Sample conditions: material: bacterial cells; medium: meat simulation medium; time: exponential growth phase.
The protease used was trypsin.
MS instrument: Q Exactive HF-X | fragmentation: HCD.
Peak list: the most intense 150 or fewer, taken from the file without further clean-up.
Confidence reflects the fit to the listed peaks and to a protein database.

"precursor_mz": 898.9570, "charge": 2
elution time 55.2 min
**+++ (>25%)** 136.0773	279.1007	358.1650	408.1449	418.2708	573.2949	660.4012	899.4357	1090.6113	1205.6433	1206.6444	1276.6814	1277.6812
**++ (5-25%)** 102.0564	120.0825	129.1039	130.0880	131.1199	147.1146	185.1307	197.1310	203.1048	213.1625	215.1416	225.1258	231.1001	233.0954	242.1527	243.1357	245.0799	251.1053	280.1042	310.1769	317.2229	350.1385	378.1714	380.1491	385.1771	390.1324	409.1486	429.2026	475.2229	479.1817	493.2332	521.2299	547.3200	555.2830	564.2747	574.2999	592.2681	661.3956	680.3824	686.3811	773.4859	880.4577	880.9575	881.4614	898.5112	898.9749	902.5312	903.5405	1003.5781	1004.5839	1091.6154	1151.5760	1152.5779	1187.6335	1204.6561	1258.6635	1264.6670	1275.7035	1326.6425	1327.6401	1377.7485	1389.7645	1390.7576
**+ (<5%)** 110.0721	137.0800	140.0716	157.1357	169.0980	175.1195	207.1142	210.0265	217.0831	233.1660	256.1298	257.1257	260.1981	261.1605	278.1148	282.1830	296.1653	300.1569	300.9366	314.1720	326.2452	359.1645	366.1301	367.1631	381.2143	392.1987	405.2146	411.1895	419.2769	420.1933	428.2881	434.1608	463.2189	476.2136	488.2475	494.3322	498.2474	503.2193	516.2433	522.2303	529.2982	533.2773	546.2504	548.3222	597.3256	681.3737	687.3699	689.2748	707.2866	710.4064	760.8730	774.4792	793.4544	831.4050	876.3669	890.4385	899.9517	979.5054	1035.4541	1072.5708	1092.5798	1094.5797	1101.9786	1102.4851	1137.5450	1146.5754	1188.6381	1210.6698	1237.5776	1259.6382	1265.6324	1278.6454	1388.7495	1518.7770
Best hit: YDELAN(deam)STEILETGIK 99%
Modified residues: deamidation on N6; Formula: C78H125N17O31; Monoisotopic mass: 1795.8727 Da; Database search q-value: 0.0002; Neutral mass: 1795.899 Da
Annotation: b3 at 408.1449; b2 at 279.1007; y12 at 1276.6814; y11 at 1205.6433; imm(Y) at 136.0773; y10 at 1090.6113; y4 at 418.2708; y12 13C at 1277.6812; y6 at 660.4012; int DEL at 358.1650; y11 13C at 1206.6444; y9 at 1003.5781; b4 at 521.2299; a2 at 251.1053; int DE at 245.0799; y5 at 547.3200; int TE at 231.1001; y7 at 773.4859; y13-H2O^2+ at 686.3811; int DELA at 429.2026; y1 at 147.1146; y8 at 902.5312; y10 13C at 1091.6154; y13 at 1389.7645; b3 13C at 409.1486; int EL-CO at 215.1416; int EL at 243.1357; y3 at 317.2229; int TE-CO at 203.1048; y1-H2O at 129.1039; y9 13C at 1004.5839; a4 at 493.2332; b2 13C at 280.1042; b5 at 592.2681; a3 at 380.1491; y12-H2O at 1258.6635; y11-H2O at 1187.6335; a5 at 564.2747; y1-NH3 at 130.0880; y8 13C at 903.5405; imm(E) at 102.0564; int EL-H2O at 225.1258; y13 13C at 1390.7576; int LA at 185.1307; b3-H2O at 390.1324; int LA-CO at 157.1357; int ELA-H2O at 296.1653; y4 13C at 419.2769; b4-H2O at 503.2193; b4 13C at 522.2303; y5 13C at 548.3222; y11-H2O 13C at 1188.6381; int LAN(deam) at 300.1569; int DE-CO at 217.0831; int ELA at 314.1720; y2 at 260.1981; precursor-NH3^2+ at 890.4385; imm(Y) 13C at 137.0800